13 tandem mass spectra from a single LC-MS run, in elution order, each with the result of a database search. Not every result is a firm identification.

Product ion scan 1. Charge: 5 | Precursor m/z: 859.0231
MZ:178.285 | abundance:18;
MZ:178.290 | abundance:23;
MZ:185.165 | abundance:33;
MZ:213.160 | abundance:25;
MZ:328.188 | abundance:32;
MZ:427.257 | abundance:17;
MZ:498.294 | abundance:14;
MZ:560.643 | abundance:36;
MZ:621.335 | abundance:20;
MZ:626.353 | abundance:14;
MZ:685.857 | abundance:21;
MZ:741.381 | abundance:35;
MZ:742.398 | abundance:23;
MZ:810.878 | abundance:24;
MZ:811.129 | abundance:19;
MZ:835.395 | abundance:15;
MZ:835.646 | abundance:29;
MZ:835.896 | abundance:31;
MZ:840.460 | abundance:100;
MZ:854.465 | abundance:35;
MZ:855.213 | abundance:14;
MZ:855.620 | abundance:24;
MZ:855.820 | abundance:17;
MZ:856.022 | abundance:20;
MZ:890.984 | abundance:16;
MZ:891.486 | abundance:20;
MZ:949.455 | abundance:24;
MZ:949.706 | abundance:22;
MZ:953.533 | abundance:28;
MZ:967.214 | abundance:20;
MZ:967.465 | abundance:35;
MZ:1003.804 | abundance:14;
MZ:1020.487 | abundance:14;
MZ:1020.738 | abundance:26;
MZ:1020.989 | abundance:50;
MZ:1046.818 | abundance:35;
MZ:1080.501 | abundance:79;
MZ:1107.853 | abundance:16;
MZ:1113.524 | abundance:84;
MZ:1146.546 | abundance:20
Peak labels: 185.165 a2, 213.160 b2, 328.188 b3, 427.257 b4, 498.294 b5, 560.643 y15+++, 621.335 y11++, 626.353 b6, 685.857 y12++, 741.381 b7, 742.398 y13++, 840.460 y15++, 854.465 b8, 855.620 parent-NH3^5, 855.820 parent-NH3^5 M+1, 856.022 parent-NH3^5 M+2, 890.984 y16++, 891.486 y16++ M+1, 953.533 b9, 1003.804 y27+++, 1046.818 y28+++, 1080.501 y29+++, 1113.524 y30+++, 1146.546 y31+++
First choice: LVDVAQDLVVTEDDC[Carbamidomethyl]GT[Dehydrated]HEGIMMTPVIEGGDVKEPLRDR, 10% or LVDVAQDLVVT[Dehydrated]EDDC[Carbamidomethyl]GTHEGIMMTPVIEGGDVKEPLRDR, 10% or LVDVAQDLVVTEDDC[Carbamidomethyl]GTHE[Dehydrated]GIMMTPVIEGGDVKEPLRDR, 5% or LVDVAQDLVVTE[Dehydrated]DDC[Carbamidomethyl]GTHEGIMMTPVIEGGDVKEPLRDR, 5% or anything else, 70%
The peaks do not settle the modification site.

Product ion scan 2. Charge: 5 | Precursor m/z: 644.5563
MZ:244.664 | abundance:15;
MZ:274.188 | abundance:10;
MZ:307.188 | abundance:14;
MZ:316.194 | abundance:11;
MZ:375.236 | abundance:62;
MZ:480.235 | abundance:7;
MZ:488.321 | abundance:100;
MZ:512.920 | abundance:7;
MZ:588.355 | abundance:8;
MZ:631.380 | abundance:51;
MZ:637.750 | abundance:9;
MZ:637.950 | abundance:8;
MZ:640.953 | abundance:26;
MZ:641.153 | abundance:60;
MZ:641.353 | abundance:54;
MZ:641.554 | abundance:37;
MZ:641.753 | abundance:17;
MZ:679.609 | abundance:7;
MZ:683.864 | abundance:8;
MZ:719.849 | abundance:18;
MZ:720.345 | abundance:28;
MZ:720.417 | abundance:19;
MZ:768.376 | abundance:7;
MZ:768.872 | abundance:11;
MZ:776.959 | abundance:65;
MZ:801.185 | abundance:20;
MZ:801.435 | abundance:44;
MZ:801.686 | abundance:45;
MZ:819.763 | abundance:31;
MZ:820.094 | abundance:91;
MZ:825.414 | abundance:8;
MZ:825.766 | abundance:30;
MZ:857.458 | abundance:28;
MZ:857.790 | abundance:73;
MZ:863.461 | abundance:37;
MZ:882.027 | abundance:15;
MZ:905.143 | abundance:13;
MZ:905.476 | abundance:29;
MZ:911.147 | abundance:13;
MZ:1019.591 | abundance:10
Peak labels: 244.664 y4++, 274.188 y2, 307.188 y5-H2O++, 316.194 y5++, 375.236 y3, 488.321 y4, 588.355 y15+++, 631.380 y5, 640.953 parent-H2O^5, 641.153 parent-NH3^5, 641.353 parent-NH3^5 M+1, 641.554 parent-NH3^5 M+2, 641.753 parent-NH3^5 M+3, 719.849 b12-H2O++, 720.345 b12-NH3++, 720.417 y12++, 768.376 b13-H2O++, 768.872 b13-NH3++, 776.959 y13++, 825.414 b14-NH3++, 825.766 b21+++, 863.461 b22+++, 882.027 y15++, 911.147 b23+++
First choice: QPEVKEEKPEFDPILLRPVDDLE[Methyl]LTVR, 40% or anything else, 60%

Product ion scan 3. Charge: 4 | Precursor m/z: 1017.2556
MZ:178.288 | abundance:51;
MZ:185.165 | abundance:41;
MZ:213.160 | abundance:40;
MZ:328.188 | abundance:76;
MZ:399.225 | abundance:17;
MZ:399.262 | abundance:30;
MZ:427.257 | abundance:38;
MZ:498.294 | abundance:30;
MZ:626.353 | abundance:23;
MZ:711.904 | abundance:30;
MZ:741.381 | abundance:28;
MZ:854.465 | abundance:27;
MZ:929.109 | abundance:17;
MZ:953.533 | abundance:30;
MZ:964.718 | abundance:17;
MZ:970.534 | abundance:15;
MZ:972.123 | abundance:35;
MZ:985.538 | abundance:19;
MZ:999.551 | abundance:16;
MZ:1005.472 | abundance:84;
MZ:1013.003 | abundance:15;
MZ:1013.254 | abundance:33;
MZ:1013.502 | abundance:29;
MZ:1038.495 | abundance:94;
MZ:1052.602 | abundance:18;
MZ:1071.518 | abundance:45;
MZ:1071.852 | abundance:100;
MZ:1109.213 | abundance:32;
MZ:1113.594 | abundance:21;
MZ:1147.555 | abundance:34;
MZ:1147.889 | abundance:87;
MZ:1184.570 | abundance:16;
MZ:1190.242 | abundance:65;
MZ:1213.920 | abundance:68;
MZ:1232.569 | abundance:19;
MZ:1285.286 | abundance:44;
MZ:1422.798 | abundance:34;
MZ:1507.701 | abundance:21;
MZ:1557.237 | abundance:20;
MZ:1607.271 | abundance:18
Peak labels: none made
First choice: unassigned

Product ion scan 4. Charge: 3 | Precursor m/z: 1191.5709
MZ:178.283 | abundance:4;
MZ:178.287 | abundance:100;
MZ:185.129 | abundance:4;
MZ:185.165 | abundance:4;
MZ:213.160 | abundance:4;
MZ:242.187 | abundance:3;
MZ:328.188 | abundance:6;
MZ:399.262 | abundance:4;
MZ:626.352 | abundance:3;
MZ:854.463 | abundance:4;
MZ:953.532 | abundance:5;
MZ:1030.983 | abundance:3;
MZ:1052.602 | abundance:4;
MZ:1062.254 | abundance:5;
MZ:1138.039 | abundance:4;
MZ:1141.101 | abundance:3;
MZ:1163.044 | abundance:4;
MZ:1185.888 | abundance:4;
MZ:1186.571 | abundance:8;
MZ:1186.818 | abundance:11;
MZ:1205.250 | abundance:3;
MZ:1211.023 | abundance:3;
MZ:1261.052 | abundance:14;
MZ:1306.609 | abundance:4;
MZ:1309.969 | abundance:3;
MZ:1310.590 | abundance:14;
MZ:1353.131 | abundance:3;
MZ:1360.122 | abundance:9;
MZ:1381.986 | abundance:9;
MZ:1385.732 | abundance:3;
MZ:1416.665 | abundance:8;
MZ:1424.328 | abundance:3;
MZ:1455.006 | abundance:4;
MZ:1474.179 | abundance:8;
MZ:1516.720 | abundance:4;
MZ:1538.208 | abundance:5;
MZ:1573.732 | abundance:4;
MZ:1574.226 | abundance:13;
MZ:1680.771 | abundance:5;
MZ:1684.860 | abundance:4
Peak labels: 185.165 a2, 213.160 b2, 328.188 b3, 626.352 b6, 854.463 b8, 953.532 b9, 1030.983 y19++, 1052.602 b10, 1185.888 parent-NH3+++, 1261.052 y23++, 1310.590 y24++, 1360.122 y25++, 1416.665 y26++, 1474.179 y27++, 1538.208 y28++, 1573.732 y29++, 1574.226 y29++ M+1, 1680.771 y31++
First choice: LVDVAQDLVVTEDDC[Carbamidomethyl]GTHE[Methyl]GIMM[Oxidation]TPVIEGGDVK, 10% or LVDVAQDLVVTEDDC[Carbamidomethyl]GTHEGIM[Oxidation]MTPVIE[Methyl]GGDVK, 10% or LVDVAQDLVVTEDDC[Carbamidomethyl]GTHE[Methyl]GIM[Oxidation]MTPVIEGGDVK, 10% or anything else, 70%
The peaks do not settle the modification site.

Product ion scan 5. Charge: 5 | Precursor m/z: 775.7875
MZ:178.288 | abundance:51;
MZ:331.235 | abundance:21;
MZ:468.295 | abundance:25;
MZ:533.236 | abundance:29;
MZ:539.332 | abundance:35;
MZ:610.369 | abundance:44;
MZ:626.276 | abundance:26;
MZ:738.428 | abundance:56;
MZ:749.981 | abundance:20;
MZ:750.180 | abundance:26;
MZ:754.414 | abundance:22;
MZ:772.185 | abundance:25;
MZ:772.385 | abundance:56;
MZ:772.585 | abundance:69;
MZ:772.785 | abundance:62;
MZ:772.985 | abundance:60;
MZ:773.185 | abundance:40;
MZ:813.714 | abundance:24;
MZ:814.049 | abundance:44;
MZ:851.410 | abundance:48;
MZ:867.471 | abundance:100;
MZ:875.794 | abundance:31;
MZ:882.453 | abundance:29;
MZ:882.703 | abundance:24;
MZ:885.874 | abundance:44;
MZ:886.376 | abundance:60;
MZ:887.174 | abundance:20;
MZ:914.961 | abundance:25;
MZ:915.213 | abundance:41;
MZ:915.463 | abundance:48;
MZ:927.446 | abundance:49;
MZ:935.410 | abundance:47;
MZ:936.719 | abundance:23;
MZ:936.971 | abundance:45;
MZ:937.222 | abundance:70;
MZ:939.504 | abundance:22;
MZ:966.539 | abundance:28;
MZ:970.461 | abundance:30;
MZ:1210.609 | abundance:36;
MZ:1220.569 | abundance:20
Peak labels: 331.235 y3, 468.295 y4, 533.236 b10++, 539.332 y5, 610.369 y6, 626.276 b11++, 738.428 y7, 754.414 y14++, 772.185 parent-H2O^5, 772.385 parent-NH3^5, 772.585 parent-NH3^5 M+1, 772.785 parent-NH3^5 M+2, 772.985 parent-NH3^5 M+3, 813.714 b21+++, 814.049 b21+++ M+1, 851.410 b22+++, 867.471 y8, 885.874 b15++, 886.376 b15++ M+1, 927.446 b24+++, 935.410 b16++, 939.504 y17++, 966.539 y9, 970.461 b25+++, 1210.609 y11
First choice: MSMGHEVVGHWFNEEVKE[Methyl]NLALLDEVEQAAHALK, 85% or anything else, 15%

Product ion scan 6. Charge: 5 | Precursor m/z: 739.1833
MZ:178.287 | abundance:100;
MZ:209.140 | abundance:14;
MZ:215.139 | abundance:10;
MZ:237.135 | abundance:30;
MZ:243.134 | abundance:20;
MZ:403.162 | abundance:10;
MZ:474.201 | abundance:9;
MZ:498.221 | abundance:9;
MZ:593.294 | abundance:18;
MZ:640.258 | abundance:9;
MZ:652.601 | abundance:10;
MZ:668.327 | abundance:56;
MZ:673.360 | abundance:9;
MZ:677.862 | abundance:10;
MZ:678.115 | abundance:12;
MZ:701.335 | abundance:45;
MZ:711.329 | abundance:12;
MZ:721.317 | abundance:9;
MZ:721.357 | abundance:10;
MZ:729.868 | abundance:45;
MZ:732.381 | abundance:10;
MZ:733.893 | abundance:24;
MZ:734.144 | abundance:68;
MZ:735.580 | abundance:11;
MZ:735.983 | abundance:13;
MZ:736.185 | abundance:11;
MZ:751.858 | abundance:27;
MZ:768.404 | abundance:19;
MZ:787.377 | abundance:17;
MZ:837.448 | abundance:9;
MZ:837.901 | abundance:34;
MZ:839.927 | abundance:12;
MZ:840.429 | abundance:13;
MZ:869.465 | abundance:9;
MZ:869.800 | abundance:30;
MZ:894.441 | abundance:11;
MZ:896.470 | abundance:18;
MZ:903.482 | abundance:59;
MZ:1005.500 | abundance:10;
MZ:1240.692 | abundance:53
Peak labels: 403.162 b3-H2O, 474.201 b4-H2O, 701.335 y12++, 735.580 parent-H2O^5, 751.858 y13++, 787.377 y14++, 837.901 y15++, 839.927 b15++, 840.429 b15++ M+1, 894.441 y16++, 896.470 b16++
First choice: EYQAIE[Methyl]QLAEHVPGVLLLTATPEQLGMESHFAR, 20% or EYQAIEQLAE[Methyl]HVPGVLLLTATPEQLGMESHFAR, 20% or anything else, 60%
The peaks do not settle the modification site.

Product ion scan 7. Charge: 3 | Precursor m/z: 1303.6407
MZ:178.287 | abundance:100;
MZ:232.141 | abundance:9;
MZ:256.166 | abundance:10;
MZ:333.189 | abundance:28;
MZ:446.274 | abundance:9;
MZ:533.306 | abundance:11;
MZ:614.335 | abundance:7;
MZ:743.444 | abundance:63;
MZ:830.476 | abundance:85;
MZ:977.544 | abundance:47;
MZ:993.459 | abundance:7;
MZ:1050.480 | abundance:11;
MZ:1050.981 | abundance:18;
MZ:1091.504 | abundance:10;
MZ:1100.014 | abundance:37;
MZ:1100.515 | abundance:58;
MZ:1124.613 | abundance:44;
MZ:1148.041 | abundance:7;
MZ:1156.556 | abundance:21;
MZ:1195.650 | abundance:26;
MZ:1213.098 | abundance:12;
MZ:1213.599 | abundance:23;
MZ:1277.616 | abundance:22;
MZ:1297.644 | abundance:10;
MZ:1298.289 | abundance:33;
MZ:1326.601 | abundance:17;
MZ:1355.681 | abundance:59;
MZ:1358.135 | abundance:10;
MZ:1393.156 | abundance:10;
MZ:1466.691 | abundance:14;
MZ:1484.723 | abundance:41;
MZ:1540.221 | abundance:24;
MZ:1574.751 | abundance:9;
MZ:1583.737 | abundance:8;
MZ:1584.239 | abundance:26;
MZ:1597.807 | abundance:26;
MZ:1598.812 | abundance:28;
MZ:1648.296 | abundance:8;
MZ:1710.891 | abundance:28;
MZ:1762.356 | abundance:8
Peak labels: 232.141 y2, 256.166 b3, 333.189 y3, 446.274 y4, 533.306 y5, 614.335 b7, 743.444 y7, 830.476 y8, 977.544 y9, 993.459 b20++, 1050.480 b21++, 1050.981 b21++ M+1, 1091.504 b22-NH3++, 1100.014 b22++, 1100.515 b22++ M+1, 1124.613 y10, 1148.041 b23-NH3++, 1156.556 b23++, 1195.650 y11, 1213.098 b24++, 1213.599 b24++ M+1, 1277.616 b25++, 1297.644 parent-H2O+++, 1355.681 y12, 1393.156 b27++, 1466.691 b28++, 1484.723 y13, 1540.221 b29++, 1574.751 y29++, 1583.737 b30++, 1584.239 b30++ M+1, 1597.807 y14, 1598.812 y14 M+1, 1648.296 y30++, 1710.891 y15
First choice: ALAMGGIFGGE[Methyl]HSGVNDETQNVLLEC[Carbamidomethyl]AFFSPLSITGR, 35% or ALAMGGIFGGEHSGVNDE[Methyl]TQNVLLEC[Carbamidomethyl]AFFSPLSITGR, 35% or ALAMGGIFGGEHSGVND[Methyl]ETQNVLLEC[Carbamidomethyl]AFFSPLSITGR, 15% or anything else, 15%
The peaks do not settle the modification site.

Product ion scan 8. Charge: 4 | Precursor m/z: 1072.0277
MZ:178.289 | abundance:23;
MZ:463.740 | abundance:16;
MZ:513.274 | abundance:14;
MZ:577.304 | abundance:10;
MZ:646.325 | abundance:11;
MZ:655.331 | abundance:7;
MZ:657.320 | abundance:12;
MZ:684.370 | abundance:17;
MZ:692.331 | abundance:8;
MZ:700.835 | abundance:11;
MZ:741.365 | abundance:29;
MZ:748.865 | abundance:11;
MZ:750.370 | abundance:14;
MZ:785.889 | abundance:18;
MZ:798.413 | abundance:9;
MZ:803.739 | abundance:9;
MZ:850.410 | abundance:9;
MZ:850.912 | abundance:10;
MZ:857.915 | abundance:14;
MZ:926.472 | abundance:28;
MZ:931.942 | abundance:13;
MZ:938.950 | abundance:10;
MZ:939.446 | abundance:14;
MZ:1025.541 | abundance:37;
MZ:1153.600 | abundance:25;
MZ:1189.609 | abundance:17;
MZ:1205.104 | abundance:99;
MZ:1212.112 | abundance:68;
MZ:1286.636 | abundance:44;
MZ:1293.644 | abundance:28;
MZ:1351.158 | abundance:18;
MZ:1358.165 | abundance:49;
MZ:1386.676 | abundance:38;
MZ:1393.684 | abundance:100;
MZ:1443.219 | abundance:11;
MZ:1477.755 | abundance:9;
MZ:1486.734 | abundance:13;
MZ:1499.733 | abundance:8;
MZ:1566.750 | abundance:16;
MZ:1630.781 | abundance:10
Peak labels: none made
First choice: no reliable match

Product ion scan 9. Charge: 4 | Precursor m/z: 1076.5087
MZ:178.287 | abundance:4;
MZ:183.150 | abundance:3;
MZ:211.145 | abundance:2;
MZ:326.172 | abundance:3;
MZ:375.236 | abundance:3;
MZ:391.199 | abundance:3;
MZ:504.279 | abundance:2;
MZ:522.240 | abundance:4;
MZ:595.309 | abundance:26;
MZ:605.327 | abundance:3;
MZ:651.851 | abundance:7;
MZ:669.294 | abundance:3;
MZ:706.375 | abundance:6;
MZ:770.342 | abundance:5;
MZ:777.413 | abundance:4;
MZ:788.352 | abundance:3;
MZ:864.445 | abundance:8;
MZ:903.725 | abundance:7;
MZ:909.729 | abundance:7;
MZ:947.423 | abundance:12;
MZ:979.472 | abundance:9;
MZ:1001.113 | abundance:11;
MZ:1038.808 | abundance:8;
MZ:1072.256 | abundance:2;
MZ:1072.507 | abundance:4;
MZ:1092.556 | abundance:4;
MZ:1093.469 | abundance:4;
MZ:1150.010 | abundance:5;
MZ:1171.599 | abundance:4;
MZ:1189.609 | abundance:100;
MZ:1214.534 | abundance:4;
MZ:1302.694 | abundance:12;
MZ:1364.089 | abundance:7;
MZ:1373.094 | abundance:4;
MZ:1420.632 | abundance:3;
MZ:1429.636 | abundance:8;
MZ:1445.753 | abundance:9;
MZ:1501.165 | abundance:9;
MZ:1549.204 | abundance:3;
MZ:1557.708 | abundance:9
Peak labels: 391.199 internal QVY, 504.279 b4, 595.309 b10++, 651.851 b11++, 1001.113 y26+++, 1038.808 y27+++, 1072.256 parent-NH3++++, 1072.507 parent-NH3++++ M+1, 1171.599 b10-H2O, 1189.609 b10, 1302.694 b11, 1501.165 y26++, 1549.204 y27-NH3++, 1557.708 y27++
First choice: LQVYHFSINSIDIAMEVMTRAFTFSDSSASKEDEN[Deamidated]YR, 30% or LQVYHFSINSIDIAMEVMTR[Deamidated]AFTFSDSSASKEDENYR, 5% or anything else, 65%
The peaks do not settle the modification site.

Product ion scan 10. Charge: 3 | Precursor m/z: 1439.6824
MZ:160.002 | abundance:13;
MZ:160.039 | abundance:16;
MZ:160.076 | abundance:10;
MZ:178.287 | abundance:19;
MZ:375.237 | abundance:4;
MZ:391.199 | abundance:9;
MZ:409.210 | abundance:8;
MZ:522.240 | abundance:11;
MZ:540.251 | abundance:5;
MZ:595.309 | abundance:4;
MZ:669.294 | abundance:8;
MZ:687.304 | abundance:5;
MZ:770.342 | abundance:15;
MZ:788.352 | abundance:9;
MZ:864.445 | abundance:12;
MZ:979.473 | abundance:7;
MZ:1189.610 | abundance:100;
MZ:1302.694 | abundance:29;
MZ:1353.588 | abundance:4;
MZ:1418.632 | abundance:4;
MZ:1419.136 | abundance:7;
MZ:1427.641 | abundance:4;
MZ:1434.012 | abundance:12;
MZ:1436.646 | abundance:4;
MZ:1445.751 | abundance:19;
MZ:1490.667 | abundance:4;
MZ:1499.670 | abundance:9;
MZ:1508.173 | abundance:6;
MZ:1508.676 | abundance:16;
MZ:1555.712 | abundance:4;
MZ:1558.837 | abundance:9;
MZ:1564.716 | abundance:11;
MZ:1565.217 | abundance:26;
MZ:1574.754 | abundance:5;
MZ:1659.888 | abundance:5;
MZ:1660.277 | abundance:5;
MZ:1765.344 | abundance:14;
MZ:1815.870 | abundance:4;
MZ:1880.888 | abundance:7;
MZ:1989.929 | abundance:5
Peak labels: none made
First choice: unknown

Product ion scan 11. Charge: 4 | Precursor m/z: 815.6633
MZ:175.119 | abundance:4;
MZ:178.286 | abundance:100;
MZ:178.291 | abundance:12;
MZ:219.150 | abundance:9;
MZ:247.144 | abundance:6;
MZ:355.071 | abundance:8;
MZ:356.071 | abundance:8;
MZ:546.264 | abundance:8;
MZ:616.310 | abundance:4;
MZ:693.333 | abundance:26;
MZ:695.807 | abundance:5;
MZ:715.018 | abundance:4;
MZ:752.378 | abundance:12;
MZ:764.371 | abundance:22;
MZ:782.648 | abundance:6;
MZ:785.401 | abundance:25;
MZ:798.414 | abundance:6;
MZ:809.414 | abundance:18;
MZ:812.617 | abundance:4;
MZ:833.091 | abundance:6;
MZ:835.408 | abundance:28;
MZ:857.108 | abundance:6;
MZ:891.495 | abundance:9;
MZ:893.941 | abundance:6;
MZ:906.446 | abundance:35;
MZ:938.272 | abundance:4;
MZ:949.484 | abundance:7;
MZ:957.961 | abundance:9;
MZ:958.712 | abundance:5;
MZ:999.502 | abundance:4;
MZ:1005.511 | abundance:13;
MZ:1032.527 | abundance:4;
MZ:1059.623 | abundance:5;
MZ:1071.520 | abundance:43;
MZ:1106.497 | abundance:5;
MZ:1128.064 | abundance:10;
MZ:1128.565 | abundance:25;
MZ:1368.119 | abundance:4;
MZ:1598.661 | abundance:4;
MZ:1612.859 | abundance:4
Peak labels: none made
First choice: no peptide assigned

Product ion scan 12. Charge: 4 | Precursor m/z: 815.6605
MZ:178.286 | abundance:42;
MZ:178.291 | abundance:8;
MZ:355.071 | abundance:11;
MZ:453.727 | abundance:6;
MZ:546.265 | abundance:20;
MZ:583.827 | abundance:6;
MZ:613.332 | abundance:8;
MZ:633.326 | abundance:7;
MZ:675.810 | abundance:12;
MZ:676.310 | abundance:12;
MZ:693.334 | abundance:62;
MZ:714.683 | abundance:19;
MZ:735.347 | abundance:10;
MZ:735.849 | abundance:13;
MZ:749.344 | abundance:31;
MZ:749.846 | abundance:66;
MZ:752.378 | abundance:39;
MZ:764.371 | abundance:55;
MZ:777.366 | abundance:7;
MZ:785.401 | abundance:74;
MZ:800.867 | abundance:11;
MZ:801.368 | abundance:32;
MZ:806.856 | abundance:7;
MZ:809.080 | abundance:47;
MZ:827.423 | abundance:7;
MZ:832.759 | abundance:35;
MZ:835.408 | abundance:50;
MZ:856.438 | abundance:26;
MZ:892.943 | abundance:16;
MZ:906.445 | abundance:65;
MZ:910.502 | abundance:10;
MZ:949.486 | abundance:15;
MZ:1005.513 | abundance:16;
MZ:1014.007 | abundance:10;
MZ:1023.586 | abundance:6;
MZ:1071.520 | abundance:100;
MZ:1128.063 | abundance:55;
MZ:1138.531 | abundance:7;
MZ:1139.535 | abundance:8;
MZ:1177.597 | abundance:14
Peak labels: 453.727 y9++, 546.265 y5, 583.827 b10++, 613.332 b5, 633.326 b16+++, 676.310 y6-NH3, 693.334 y6, 714.683 b18+++, 752.378 b19+++, 764.371 y7, 785.401 b20+++, 809.080 b21+++, 827.423 b14++, 832.759 b22+++, 835.408 y8, 856.438 b23+++, 892.943 b15++, 906.445 y9, 910.502 b8, 949.486 b16++, 1005.513 y10, 1014.007 b17++, 1023.586 b9, 1071.520 b18++, 1128.063 b19++, 1177.597 b20++
First choice: RVEIDPSLLE[Methyl]DDKEMLEDLVAAAFNDAAR, 50% or RVEIDPSLLEDDKE[Methyl]MLEDLVAAAFNDAAR, 20% or RVEIDPSLLED[Methyl]DKEMLEDLVAAAFNDAAR, 5% or RVEIDPSLLEDD[Methyl]KEMLEDLVAAAFNDAAR, 5% or anything else, 20%
The peaks do not settle the modification site.

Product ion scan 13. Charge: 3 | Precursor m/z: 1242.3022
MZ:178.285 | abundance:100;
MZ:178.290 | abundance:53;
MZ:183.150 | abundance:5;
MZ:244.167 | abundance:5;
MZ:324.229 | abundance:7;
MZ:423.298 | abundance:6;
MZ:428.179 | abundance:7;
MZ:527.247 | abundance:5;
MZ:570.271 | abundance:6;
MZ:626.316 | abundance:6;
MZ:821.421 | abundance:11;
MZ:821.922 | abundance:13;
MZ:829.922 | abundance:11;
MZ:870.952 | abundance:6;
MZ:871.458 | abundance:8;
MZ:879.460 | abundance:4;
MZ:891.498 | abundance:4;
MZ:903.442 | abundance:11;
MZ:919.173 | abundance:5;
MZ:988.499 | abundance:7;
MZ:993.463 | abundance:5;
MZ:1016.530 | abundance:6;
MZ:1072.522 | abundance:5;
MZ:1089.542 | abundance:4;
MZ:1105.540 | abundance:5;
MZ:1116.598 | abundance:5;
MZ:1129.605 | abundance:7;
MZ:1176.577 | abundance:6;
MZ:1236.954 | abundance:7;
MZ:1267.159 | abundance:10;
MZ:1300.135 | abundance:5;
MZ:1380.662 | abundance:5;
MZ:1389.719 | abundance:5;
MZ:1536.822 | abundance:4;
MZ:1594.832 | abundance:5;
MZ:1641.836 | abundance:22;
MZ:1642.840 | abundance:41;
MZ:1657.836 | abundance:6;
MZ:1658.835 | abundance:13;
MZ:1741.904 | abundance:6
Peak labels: 324.229 internal PII, 423.298 internal PIIV, 570.271 y4, 821.922 y14++, 871.458 y15++, 903.442 y7, 1016.530 y8, 1105.540 b10, 1267.159 y23++, 1642.840 y14, 1741.904 y15
First choice: ALMM[Oxidation]STNNILSPANGEPIIVPSQ[Deamidated]DVVLGLYYMTR, 20% or ALM[Oxidation]MSTNNILSPANGEPIIVPSQ[Deamidated]DVVLGLYYMTR, 20% or ALM[Oxidation]MSTNNILSPAN[Deamidated]GEPIIVPSQDVVLGLYYMTR, 10% or anything else, 50%
The peaks do not settle the modification site.

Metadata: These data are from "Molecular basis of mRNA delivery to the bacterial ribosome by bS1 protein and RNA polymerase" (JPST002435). Sample: Escherichia coli. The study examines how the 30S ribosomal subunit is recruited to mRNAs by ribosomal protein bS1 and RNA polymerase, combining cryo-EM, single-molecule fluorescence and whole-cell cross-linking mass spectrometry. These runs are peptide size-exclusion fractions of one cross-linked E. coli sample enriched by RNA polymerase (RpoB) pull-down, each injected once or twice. Sample conditions: fraction: peptide SEC fraction 5. The digest was prepared with trypsin. Note that the data were acquired on Orbitrap Fusion Lumos with HCD fragmentation.